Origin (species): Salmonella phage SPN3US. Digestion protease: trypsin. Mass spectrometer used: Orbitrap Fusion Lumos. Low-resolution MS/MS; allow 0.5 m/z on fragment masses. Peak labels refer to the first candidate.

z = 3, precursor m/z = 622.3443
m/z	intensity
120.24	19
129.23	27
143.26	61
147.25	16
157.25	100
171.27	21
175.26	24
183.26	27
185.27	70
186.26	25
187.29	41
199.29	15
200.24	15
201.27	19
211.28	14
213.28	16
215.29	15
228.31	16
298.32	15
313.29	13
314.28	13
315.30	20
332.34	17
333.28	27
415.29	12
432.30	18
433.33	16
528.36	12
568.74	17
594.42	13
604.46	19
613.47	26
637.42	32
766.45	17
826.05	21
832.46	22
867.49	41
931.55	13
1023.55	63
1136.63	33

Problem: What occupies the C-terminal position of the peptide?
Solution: Lysine, K.

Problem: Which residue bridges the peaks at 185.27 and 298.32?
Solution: The gap comes to 113.05. The residue that fits is leucine or isoleucine (L/I), residue mass 113.08.

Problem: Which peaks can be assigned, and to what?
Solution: 147.25 is y1+ +K; 332.34 is y2+ +K(cam); 433.33 is y3+ +T; 637.42 is y5+ +GF; 766.45 is y6+ +E; 867.49 is y7+ +T; 1023.55 is y9+ +GV; 1136.63 is y10+ +I; 568.74 is y10++; 185.27 is b2+ +AL; 298.32 is b3+ +L; 129.23 is y1-H2O+; 314.28 is y2-H2O+; 315.30 is y2-NH3+; 415.29 is y3-H2O+; 157.25 is a2+; 120.24 is imm. F

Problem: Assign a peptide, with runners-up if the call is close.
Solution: ALLNSMVIGVTEGFTK(cam)K (confidence 90%)

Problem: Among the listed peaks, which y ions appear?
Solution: y1, y2, y3, y5, y6, y7, y9 and y10.

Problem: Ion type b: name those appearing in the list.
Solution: b2 and b3.

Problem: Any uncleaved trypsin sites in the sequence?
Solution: No missed cleavages.

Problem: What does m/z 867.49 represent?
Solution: Identity of m/z 867.49: y7+ - the last 7 residues (TEGFTKK), charge 1+.